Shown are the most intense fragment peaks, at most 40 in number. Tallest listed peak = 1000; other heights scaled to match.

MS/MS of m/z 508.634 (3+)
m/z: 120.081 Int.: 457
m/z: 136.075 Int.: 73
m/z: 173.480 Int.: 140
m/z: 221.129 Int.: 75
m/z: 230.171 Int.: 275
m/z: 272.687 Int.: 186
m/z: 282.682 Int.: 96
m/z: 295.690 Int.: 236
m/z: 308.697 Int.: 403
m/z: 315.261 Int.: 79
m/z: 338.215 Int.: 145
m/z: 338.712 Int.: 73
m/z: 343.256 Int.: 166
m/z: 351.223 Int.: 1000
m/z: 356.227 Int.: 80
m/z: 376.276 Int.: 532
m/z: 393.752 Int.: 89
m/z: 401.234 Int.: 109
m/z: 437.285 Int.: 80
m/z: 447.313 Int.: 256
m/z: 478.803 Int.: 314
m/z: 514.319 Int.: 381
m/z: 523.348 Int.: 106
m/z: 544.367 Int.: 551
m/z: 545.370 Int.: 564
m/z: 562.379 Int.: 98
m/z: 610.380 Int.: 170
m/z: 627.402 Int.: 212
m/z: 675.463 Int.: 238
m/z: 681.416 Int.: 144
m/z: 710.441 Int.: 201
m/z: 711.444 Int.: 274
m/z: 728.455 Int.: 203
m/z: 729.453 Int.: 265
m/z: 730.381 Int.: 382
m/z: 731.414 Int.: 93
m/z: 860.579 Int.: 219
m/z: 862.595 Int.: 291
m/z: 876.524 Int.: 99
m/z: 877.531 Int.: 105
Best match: [+229.1629]-NVASEIASFK[+229.1629]
Conf.: 99%
Mods: a TMT 6/10/11-plex tag on the N-terminus and a TMT 6/10/11-plex tag on K10
Formula: C63[13C]8H116N14[15N]2O20
Explained intensity: 22%
Labelled peaks: y_1 = 376.276; F immonium = 120.081; b_3 = 514.319; cleaved tag = 230.171; y_3 = 610.380; y_4 = 681.416; y_2 = 523.348

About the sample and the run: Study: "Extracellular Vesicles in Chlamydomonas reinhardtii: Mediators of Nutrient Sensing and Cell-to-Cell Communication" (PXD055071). Species: Chlamydomonas reinhardtii. The sample: material: extracellular vesicles from culture medium. Cleavage enzyme: trypsin. The mass spectrometer used was Orbitrap Fusion, with HCD as the fragmentation method.